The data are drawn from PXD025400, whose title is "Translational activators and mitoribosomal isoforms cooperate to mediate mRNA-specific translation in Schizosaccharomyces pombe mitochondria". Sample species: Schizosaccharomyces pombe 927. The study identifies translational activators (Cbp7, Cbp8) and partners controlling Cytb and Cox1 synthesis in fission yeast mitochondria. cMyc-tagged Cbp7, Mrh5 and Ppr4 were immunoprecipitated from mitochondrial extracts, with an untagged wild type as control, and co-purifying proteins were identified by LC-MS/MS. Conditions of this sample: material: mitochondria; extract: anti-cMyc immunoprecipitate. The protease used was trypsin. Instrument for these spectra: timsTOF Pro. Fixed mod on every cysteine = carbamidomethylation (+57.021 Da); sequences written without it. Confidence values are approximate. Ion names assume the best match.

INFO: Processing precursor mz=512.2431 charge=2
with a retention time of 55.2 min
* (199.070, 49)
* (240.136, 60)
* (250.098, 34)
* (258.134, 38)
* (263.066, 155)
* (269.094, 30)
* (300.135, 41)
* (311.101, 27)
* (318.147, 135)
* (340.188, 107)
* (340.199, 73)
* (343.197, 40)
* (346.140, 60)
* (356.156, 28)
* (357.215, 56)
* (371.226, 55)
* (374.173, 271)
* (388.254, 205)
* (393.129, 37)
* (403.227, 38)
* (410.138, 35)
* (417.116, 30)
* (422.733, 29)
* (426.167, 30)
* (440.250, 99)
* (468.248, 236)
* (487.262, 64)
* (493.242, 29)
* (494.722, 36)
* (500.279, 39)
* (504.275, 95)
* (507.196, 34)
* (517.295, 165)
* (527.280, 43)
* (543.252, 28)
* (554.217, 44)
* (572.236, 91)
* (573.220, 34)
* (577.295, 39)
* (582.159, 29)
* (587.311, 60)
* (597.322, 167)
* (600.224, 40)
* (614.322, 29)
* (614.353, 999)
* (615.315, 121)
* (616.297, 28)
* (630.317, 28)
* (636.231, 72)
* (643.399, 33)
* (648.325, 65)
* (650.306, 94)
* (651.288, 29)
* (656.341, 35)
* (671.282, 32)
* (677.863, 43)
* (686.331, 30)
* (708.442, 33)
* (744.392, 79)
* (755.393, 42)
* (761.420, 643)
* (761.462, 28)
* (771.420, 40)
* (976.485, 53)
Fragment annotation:
ion	m/z
y3 +LQK	388.254
y4 +E	517.295
y5 +P	614.353
y6 +F	761.420
b2 +DM[+15.9949]	263.066
b3 +F	410.138
b4 +P	507.196
b5 +E	636.231
y3-NH3	371.226
y4-NH3	500.279
y5-NH3	597.322
y6-NH3	744.392
b2-CH4SO	199.070
b3-CH4SO	346.140
b5-CH4SO	572.236
internal PEL	340.188
internal FPE	374.173
Best match: DM[+15.9949]FPELQK
Confidence: confident
Alternative assignments: n/a
Calculated mass: 1022.4743 Da
Precursor mass error: -2.6 ppm
Backbone bonds with an ion: 4 of 7
From protein: Probable NADH-ubiquinone oxidoreductase C947.15c, mitochondrial (SPBC947.15c, O43090)
Location: 283-290
Precursor neutral mass: 1022.472 Da
Residues whose order the peaks leave open: D1-M2, L6-K8